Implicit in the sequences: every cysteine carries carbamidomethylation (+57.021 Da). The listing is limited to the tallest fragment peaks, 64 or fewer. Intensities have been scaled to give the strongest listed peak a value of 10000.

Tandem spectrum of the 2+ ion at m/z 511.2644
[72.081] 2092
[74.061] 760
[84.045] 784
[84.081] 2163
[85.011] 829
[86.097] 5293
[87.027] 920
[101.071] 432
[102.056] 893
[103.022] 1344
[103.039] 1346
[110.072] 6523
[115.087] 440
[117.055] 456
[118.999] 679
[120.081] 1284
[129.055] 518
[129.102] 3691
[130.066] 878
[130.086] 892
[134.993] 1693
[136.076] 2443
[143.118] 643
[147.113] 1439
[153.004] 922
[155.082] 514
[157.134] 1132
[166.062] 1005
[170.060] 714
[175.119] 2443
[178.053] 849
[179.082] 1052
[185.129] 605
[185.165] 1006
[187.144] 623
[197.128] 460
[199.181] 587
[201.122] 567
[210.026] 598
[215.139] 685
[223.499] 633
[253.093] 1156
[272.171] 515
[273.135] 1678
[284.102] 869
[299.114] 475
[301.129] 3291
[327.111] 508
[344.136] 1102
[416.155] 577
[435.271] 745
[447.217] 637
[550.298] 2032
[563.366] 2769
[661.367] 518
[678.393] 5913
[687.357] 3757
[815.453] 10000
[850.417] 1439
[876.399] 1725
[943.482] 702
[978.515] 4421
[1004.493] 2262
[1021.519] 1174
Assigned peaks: 84.08 is imm(K-NH3), 86.10 is imm(L/I), 110.07 is imm(H), 120.08 is imm(F), 129.10 is y1-H2O, 130.09 is y1-NH3, 136.08 is imm(Y), 147.11 is y1, 179.08 is a1, 344.14 is b2, 563.37 is y4, 661.37 is y5-NH3, 678.39 is y5, 815.45 is y6, 1021.52 is p
ID: [Carbamyl]-YHDFLRK (fair)
Precursor neutral mass: 1020.514 Da

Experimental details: The study's record names Chlamydomonas reinhardtii and Saccharomyces cerevisiae. For digestion, trypsin was used. Data were collected on Q Exactive HF. Fragments with a clear isotope pattern were recalculated as singly charged ions.